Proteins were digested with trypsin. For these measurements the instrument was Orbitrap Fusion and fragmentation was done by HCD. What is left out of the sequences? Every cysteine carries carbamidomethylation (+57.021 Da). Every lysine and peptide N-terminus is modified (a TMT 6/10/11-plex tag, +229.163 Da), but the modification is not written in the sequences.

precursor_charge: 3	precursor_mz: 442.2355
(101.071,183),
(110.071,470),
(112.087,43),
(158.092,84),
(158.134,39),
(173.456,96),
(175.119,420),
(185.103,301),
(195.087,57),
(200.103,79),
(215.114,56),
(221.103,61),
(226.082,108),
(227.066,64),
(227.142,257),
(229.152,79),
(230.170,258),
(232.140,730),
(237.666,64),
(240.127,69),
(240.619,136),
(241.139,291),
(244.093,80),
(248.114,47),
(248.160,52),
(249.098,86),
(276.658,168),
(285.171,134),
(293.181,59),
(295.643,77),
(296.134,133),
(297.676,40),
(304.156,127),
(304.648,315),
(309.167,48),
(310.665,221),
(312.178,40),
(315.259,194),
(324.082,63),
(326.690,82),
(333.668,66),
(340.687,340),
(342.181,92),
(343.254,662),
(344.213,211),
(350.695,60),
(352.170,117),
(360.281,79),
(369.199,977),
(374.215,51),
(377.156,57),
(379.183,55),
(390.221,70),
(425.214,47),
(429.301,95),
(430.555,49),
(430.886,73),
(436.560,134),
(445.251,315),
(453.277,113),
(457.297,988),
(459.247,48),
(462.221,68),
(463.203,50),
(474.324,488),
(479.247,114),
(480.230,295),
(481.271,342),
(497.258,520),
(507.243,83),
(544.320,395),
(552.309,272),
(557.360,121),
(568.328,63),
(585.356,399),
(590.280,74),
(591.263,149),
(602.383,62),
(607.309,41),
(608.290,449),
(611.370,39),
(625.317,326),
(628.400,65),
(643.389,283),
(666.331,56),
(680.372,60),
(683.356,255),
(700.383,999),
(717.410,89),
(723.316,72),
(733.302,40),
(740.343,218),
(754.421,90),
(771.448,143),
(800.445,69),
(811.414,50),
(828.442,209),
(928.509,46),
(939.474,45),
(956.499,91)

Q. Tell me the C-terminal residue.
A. Residue: arginine (R).

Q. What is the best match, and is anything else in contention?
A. LNQDQQHGR
Estimated probability: 0.99

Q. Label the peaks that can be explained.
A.
immonium Q	101.071
immonium H	110.071
immonium R-NH3	112.087
y1-NH3	158.092
y1	175.119
y3^2	185.103
int(HG)	195.087
y2-NH3	215.114
whole tag	230.170
y2	232.140
y4-NH3^2	240.619
int(QD)	244.093
y5-NH3^2	304.648
a1	315.259
b1	343.254
y3-NH3	352.170
y3	369.199
a2	429.301
precursor-NH3^3	436.560
b2	457.297
y4-H2O	479.247
y4-NH3	480.230
y4	497.258
a3	557.360
b3-NH3	568.328
b3	585.356
y5-NH3	608.290
y5	625.317
b4-NH3	683.356
b4	700.383
y6-NH3	723.316
y6	740.343
a5	800.445
b5-NH3	811.414
b5	828.442
a6	928.509
b6-NH3	939.474
b6	956.499

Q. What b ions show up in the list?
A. b1, b2, b3, b4, b5 and b6.

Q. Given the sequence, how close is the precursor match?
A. The calculated m/z comes out at 442.2355, for an error of 0.0 ppm.

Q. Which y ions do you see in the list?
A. y1, y2, y3, y4, y5 and y6.